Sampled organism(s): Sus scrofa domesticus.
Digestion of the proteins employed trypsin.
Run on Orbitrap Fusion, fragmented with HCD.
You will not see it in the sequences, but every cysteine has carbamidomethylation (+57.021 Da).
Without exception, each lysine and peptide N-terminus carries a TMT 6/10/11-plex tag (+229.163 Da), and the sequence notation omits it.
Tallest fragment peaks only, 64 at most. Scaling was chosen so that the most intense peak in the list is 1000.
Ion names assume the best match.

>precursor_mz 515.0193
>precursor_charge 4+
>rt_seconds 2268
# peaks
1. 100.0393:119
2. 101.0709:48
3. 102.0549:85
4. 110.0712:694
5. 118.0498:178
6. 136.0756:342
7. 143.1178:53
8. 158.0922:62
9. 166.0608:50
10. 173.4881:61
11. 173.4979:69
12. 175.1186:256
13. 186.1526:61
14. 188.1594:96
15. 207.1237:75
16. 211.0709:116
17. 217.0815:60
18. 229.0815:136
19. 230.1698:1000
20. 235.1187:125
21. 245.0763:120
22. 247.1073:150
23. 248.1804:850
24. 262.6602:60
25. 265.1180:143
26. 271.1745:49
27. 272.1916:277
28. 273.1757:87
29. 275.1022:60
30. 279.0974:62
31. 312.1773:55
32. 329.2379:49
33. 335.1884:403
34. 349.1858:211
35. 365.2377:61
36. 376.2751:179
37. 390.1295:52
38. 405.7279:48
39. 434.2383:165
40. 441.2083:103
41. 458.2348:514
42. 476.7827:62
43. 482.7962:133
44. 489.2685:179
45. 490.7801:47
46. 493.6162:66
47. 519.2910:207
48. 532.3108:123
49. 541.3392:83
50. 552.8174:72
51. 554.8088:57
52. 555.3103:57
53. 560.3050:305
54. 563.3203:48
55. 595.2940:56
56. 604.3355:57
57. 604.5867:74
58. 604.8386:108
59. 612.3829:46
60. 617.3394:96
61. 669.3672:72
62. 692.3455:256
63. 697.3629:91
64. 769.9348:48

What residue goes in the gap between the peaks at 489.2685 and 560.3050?
Taking the difference yields 71.0365, in agreement with alanine (A), residue mass 71.0371.

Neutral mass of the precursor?
2056.048 Da, the result of (m/z minus 1.00728) times 4.

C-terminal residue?
R (arginine).

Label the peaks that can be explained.
y1 +R (175.1186) | y4 +PGE (458.2348) | y5 +H (595.2940) | y6 +P (692.3455) | b1 +V (329.2379) | b2 +C (489.2685) | b3 +A (560.3050) | b4 +H (697.3629) | b4^2+ (349.1858) | b5^2+ +L (405.7279) | b6^2+ +G (434.2383) | b7^2+ +L (490.7801) | b8^2+ +G (519.2910) | b9^2+ +A (554.8088) | y1-NH3 (158.0922) | y4-NH3 (441.2083) | a3 (532.3108) | a4 (669.3672) | Q immonium (101.0709) | E immonium (102.0549) | H immonium (110.0712) | intact tag (230.1698) | b9^2+ iso1 (555.3103)

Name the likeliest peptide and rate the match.
VCAHLGLGAQEPHPGER
Match confidence: 0.99
Close rivals: none in contention

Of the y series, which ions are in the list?
y1, y4, y5 and y6.

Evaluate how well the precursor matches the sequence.
Taking 515.0192 as the calculated m/z, the error equals +0.3 ppm.

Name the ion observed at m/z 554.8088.
The peak at m/z 554.8088 comes from b9^2+, that is, the first 9 residues (VCAHLGLGA), charge 2+.